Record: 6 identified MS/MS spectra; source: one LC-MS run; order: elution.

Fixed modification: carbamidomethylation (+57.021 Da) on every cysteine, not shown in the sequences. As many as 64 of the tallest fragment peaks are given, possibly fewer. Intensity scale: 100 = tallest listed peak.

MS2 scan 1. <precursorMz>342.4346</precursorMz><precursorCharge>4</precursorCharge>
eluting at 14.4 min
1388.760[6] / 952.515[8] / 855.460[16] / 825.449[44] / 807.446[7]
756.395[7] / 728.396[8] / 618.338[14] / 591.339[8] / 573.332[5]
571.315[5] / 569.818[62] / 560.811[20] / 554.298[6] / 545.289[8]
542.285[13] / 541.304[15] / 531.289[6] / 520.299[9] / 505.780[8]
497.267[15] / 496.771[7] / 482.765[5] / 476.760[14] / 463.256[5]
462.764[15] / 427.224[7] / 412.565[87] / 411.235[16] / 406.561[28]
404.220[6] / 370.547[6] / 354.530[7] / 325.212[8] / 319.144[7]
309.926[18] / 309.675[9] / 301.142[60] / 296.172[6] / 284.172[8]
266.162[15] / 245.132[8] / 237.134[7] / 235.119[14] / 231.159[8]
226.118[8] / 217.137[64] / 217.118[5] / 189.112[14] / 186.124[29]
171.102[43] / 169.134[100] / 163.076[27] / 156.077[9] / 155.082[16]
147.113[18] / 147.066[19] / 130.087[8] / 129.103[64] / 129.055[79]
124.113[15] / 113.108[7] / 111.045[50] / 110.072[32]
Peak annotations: imm(H) 110.072; y1-H2O 129.103; y1-NH3 130.087; y1 147.113; PGA internal 226.118; y2-H2O 266.162; y2 284.172; y5++ 296.172; y12++++ 309.675; PGAGK internal 411.235; y12+++ 412.565; y9-NH3++ 497.267; y9++ 505.780; y4 520.299; y10++ 541.304; b6 542.285; y11++ 569.818; y5 591.339; y12++ 618.338; y6 728.396; y7 825.449
Putative peptide: MPGAGKPHAHVHK
Posterior probability: 0.99
Runners-up: none found
Error: +0.4 ppm
Bonds covered: 10 of 12
Order not fixed by the main ion series: G5-K6, H10-V11

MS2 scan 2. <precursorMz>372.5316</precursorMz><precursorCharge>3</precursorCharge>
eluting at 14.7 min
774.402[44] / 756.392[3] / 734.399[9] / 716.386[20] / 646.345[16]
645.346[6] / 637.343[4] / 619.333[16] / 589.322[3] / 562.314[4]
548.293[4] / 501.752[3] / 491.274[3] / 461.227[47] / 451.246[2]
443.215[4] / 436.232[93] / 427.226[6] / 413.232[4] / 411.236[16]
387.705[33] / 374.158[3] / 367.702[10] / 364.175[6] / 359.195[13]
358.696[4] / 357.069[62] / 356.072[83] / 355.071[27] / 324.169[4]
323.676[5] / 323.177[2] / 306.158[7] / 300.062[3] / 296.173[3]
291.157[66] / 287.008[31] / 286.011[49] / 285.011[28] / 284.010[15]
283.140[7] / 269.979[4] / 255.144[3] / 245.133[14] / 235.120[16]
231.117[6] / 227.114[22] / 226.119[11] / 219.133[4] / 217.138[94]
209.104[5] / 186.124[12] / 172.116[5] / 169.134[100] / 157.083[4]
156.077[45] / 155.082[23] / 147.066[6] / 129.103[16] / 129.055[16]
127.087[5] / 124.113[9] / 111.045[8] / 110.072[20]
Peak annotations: imm(H) 110.072; PG-CO internal 127.087; PG internal 155.082; y1 156.077; y1 iso1 157.083; GK internal 186.124; y2-H2O 209.104; a2 217.138; PGA internal 226.119; y2 227.114; y4++ 231.117; PH internal 235.120; b2 245.133; PGAG internal 283.140; y9+++ 291.157; PHA internal 306.158; y6++ 323.676; y7++ 359.195; y3 364.175; b8-H2O++ 367.702; y8++ 387.705; PGAGK internal 411.236; y9++ 436.232; y4-H2O 443.215; y4 461.227; y10++ 501.752; y5 589.322; y6 646.345; b8-H2O 734.399; y8 774.402
Putative peptide: IMPGAGKPHAH
Posterior probability: 0.99
Runners-up: none found
Error: +2.1 ppm
Bonds covered: 10 of 10
Order not fixed by the main ion series: none

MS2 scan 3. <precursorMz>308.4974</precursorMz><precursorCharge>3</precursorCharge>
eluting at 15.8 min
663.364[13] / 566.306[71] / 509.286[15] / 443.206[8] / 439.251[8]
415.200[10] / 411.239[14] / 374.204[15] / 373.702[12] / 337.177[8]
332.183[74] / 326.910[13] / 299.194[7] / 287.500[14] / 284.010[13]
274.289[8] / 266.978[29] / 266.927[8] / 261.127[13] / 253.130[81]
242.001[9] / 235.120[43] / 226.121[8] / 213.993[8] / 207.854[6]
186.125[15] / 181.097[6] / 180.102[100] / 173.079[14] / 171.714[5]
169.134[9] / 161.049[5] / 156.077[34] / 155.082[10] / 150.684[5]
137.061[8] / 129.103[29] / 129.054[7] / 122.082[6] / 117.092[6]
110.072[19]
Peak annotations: imm(H) 110.072; PG internal 155.082; y1 156.077; GK internal 186.125; PGA internal 226.121; y2-H2O 235.120; y2 253.130; b2 261.127; y7++ 332.183; PGAGK internal 411.239; b4 415.200; y5 509.286; y6 566.306; y7 663.364
Putative peptide: IM[Oxidation]PGAGKPH
Posterior probability: 0.99
Runners-up: none found
Error: +1.0 ppm
Bonds covered: 5 of 8
Order not fixed by the main ion series: I1-M2, A5-K7

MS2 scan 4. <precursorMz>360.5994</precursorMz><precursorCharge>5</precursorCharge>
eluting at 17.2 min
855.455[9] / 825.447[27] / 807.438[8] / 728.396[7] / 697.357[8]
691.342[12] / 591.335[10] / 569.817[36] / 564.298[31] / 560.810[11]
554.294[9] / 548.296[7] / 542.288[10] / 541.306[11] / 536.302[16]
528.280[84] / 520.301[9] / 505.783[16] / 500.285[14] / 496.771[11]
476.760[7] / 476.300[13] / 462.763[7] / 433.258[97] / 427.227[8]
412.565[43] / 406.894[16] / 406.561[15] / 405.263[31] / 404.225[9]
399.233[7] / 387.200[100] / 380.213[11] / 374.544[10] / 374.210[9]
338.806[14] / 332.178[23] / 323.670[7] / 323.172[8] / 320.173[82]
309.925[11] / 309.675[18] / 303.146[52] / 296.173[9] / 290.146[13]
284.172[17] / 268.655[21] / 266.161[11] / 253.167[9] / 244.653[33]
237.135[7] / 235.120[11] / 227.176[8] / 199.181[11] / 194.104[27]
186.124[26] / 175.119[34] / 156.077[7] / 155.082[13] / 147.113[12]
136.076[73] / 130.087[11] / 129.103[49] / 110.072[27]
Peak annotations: imm(H) 110.072; y1-H2O 129.103; y1-NH3 130.087; y1 147.113; y2-H2O 266.161; y2 284.172; y5++ 296.173; y11+++ 380.213; y12+++ 412.565; b12+++ 427.227; y9++ 505.783; y4 520.301; a4 536.302; y10++ 541.306; PHAHV internal 542.288; b4 564.298; y11++ 569.817; y5 591.335; y6 728.396; y7 825.447
Putative peptide: FRIM[Oxidation]PGAGKPHAHVHK
Posterior probability: 0.99
Runners-up: none found
Error: +1.8 ppm
Bonds covered: 10 of 15
Order not fixed by the main ion series: F1-M4, G8-K9, H13-V14

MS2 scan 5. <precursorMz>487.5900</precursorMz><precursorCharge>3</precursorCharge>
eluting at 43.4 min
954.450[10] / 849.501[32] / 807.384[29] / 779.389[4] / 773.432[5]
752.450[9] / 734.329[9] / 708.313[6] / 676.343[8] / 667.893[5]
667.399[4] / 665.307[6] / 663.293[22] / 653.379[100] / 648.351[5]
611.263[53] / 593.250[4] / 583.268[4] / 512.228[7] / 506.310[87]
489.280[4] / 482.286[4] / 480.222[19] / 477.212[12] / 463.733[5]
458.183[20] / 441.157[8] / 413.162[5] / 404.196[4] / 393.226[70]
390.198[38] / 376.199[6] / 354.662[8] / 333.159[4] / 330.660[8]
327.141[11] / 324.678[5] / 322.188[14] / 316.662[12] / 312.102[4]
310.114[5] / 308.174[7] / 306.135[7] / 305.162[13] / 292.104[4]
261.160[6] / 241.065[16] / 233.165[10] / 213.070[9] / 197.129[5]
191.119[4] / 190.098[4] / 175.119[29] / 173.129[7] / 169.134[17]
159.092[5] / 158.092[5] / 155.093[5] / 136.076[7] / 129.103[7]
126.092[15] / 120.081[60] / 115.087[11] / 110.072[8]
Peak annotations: imm(H) 110.072; imm(F) 120.081; y1-NH3 158.092; PV-CO internal 169.134; y1 175.119; PV internal 197.129; FL-CO internal 233.165; FL internal 261.160; y2-NH3 305.162; GDH internal 310.114; y2 322.188; y3-NH3 376.199; y3 393.226; y4-NH3 489.280; y4 506.310; y5 653.379; y6 752.450; y7 849.501
Putative peptide: [Carbamyl]-MGDHKPVFLAFR
Posterior probability: 0.90
Runners-up: MGDHK[Carbamyl]PVFLAFR (0.05)
Error: +6.0 ppm
Bonds covered: 7 of 11
Order not fixed by the main ion series: M1-K5

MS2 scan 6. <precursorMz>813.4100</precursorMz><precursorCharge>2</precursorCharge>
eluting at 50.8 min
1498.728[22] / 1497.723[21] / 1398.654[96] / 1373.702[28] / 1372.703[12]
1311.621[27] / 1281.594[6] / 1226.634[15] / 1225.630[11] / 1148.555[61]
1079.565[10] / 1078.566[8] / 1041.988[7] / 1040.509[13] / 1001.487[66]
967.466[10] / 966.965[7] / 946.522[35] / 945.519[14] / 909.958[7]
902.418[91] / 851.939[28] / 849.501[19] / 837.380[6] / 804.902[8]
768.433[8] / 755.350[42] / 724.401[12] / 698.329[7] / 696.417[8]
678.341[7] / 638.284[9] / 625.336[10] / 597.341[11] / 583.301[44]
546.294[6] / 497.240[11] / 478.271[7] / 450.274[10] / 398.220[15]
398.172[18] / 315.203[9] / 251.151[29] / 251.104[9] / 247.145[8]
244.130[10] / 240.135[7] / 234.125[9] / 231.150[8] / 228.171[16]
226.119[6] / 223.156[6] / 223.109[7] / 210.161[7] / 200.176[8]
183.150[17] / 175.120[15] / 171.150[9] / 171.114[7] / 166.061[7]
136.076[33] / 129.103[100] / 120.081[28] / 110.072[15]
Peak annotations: imm(F) 120.081; imm(Y) 136.076; y1 175.120; a2 200.176; b2-H2O 210.161; SY-CO internal 223.109; b2 228.171; FV internal 247.145; SY internal 251.104; b3 315.203; SYF internal 398.172; a4 450.274; b4 478.271; VSYF internal 497.240; y4 583.301; a5 597.341; b5 625.336; y5 698.329; b6 724.401; y6 755.350; prec-NH3++ 804.902; y7 902.418; y8 1001.487; y9 1148.555; y10 1311.621; y11 1398.654; y12 1497.723; y12 iso1 1498.728
Putative peptide: KVSYFVFGDFNFR
Posterior probability: 0.99
Runners-up: none found
Error: +1.0 ppm
Bonds covered: 10 of 12
Order not fixed by the main ion series: F10-F12

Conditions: The analysed material came from Homo sapiens. The experiment used HCD for fragmentation.